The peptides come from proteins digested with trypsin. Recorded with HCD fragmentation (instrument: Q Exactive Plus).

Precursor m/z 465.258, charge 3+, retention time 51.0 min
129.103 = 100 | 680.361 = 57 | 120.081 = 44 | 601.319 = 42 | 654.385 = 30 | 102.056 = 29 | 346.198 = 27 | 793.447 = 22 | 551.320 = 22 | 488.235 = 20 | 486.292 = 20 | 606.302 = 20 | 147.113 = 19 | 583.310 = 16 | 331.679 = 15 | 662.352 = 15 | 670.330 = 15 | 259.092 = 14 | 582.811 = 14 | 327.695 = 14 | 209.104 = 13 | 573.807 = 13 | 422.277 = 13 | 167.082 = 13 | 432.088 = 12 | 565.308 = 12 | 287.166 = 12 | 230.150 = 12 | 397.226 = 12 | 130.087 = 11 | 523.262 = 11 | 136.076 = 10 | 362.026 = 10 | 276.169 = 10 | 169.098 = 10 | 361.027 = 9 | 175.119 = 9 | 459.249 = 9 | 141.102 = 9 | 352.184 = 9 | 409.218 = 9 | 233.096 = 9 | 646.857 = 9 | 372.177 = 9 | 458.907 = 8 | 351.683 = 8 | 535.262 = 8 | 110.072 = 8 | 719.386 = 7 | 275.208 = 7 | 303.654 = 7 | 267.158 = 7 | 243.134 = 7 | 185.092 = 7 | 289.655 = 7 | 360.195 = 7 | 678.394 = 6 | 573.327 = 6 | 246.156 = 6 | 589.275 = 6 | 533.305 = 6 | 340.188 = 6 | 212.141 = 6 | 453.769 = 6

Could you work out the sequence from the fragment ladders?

Charge 3+ and m/z 465.258 put the neutral mass of the precursor at 1392.752 Da.

y ions read from the C-terminal end; the starting point is water plus a proton (19.018):
y1 147.113: +128.095 = K
y2 275.208: +128.095 = K
y3 422.277: +147.069 = F
y4 551.320: +129.043 = E
y5 680.361: +129.041 = E
y6 793.447: +113.086 = L/I
MH+ minus the last y ion: 600.31 = a stretch that the mass alone does not identify

Starting from a proton (1.007), the b series reads from the N-terminus:
b2 230.150: +229.143 = a gap consistent with K + T
b4 488.235: +258.085 = a gap consistent with E + E
b5 601.319: +113.084 = L/I

Combined: {229.143}{258.085}LLEEFKK. These steps give only the mass of each gap. Each L may be isoleucine.

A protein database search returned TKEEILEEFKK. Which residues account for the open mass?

The gap of 229.143 is TK, calculated 229.143.
The gap of 258.085 is EE, calculated 258.085.
Peptide mass: 1392.750 Da (calculated).

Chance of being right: 99%
Marked peaks: y(1) (147.11) | y(2) (275.21) | y(3) (422.28) | y(4) (551.32) | y(5) (680.36) | y(6) (793.45) | y(6)++ (397.23) | y(7)++ (453.77) | y(9)++ (582.81) | y(10)++ (646.86) | b(2) (230.15) | b(4) (488.24) | b(5) (601.32) | y(1)-H2O (129.10) | y(1)-NH3 (130.09) | y(4)-H2O (533.31) | y(4)-H2O++ (267.16) | y(5)-H2O (662.35) | y(5)-H2O++ (331.68) | y(9)-H2O++ (573.81) | b(2)-H2O (212.14) | b(5)-H2O (583.31) | a(5) (573.33) | prec-H2O+++ (459.25) | int EI (243.13) | int EE (259.09) | int FK (276.17) | int EEI (372.18) | imm. E (102.06) | imm. F (120.08)